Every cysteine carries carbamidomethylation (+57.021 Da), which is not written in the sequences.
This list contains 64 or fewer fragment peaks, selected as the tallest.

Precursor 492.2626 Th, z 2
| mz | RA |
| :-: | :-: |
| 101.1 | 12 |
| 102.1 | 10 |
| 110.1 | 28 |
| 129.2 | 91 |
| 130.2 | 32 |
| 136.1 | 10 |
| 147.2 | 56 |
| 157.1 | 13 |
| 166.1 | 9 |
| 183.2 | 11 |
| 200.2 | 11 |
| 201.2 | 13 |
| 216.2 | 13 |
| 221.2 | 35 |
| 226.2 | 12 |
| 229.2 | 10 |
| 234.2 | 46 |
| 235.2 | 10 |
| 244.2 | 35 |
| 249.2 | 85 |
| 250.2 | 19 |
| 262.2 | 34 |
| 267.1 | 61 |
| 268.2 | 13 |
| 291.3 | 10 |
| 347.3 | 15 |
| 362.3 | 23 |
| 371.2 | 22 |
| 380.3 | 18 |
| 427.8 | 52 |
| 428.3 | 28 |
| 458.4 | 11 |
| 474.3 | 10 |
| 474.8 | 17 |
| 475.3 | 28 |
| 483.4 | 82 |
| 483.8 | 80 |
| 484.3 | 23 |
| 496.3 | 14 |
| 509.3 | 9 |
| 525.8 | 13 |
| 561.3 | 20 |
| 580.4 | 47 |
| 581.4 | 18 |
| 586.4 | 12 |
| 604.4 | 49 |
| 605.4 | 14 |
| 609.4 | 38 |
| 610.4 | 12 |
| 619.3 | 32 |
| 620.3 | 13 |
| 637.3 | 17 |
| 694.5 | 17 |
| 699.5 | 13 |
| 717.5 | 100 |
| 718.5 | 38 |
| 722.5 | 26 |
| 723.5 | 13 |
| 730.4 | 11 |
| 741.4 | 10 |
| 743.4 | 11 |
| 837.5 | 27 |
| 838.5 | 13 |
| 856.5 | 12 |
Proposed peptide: EHLEQLSK
Est. probability: 99%
Alternative assignments: none in contention
Formula: C42H70N12O15 | Calculated monoisotopic mass: 982.5084 Da | Precursor error: +2.3 ppm | Intensity explained: 57% | Bonds covered: 7 of 7 | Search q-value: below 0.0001 | Protein: Phosphoenolpyruvate phosphomutase (Nmar_0160, A9A1T5) | Taxon: Nitrosopumilus maritimus | Stretches of unproven order: none
Assigned peaks: 110.1 -> Imm-H, 129.2 -> y1-H2O, 147.2 -> y1, 216.2 -> y2-H2O, 234.2 -> y2, 249.2 -> b2-H2O, 267.1 -> b2, 347.3 -> y3, 362.3 -> b3-H2O, 380.3 -> b3, 427.8 -> y7++, 458.4 -> y4-NH3, 475.3 -> y4, 483.4 -> precursor-H2O++, 509.3 -> b4, 586.4 -> y5-H2O, 604.4 -> y5, 605.4 -> y5 iso1, 619.3 -> b5-H2O, 637.3 -> b5, 699.5 -> y6-H2O, 717.5 -> y6, 718.5 -> y6 iso1, 722.5 -> a6, 837.5 -> b7, 838.5 -> b7 iso1

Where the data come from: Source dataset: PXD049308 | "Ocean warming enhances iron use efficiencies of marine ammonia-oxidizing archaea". The analysed material came from Nitrosopumilus maritimus SCM1. Sample conditions: strain: SCM1; material: whole cells; medium: trace metal clean medium with 1 mM ammonia. Peptides were produced with trypsin as the protease. The experiment used Orbitrap Fusion as its mass spectrometer. MS2 resolution: low (0.5 m/z tolerance).